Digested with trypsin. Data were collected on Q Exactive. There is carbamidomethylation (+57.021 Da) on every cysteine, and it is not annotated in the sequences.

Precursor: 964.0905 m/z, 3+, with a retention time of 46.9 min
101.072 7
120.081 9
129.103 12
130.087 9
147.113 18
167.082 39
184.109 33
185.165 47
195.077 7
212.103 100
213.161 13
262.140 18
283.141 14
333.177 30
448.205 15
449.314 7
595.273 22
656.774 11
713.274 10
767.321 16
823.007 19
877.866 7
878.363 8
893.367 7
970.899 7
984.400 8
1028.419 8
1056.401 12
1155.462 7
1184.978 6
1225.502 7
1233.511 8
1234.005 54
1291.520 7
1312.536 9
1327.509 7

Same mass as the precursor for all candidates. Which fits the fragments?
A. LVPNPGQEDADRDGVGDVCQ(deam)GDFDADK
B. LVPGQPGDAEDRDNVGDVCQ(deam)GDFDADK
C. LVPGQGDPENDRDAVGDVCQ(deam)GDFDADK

A, i.e. LVPNPGQEDADRDGVGDVCQ(deam)GDFDADK. The counts of b and y ions that match are 14 for A, 11 for B and 10 for C.

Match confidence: 0.99
Identified fragments:
imm(Q) 101.072
imm(F) 120.081
y1-H2O 129.103
y1-NH3 130.087
y1 147.113
int(PN-CO) 184.109
a2 185.165
int(PN) 212.103
b2 213.161
y2 262.140
int(PGQ) 283.141
y3 333.177
y4 448.205
y5 595.273
y7 767.321
y16²⁺ 877.866
y8-H2O 878.363
y25³⁺ 893.367
y18²⁺ 970.899
y19²⁺ 1028.419
y9 1056.401
y10 1155.462
y23-NH3²⁺ 1225.502
y23²⁺ 1234.005
y12 1327.509